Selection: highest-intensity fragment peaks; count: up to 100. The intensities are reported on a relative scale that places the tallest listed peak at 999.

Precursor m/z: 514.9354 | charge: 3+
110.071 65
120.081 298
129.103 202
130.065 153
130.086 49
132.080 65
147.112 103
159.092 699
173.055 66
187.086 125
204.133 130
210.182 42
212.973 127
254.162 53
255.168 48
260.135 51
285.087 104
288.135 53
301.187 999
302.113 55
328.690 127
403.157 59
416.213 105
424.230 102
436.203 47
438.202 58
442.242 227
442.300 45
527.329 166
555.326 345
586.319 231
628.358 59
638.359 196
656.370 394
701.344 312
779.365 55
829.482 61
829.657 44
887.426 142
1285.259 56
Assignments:
147.112: y1
204.133: y2
301.187: y3
416.213: y4
586.319: y6
701.344: y7
887.426: y8
254.162: b2
442.242: b4
555.326: b5
656.370: b6
328.690: b6++
129.103: y1-H2O
130.086: y1-NH3
424.230: b4-H2O
638.359: b6-H2O
527.329: a5
173.055: int DG
288.135: int TW
302.113: int WD
159.092: imm(W)
Possible peptides:
1. RPTSITWDGLDPGK 0.99
Elemental formula: C68H107N19O22
Intensity explained: 75%
Peptide ends: one end was not made by the enzyme
Stretches of unproven order: R1-P2, T3-S4, G9-L10

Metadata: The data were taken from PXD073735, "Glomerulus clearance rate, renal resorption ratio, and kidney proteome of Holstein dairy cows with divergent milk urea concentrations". Sample species: Bos taurus. Experimental condition: strain: German Holstein; material: kidney cortex and medulla; medium: total mixed ration, 15% crude protein. The protein sample was treated with trypsin for digestion. The instrument in this experiment was Q Exactive HF.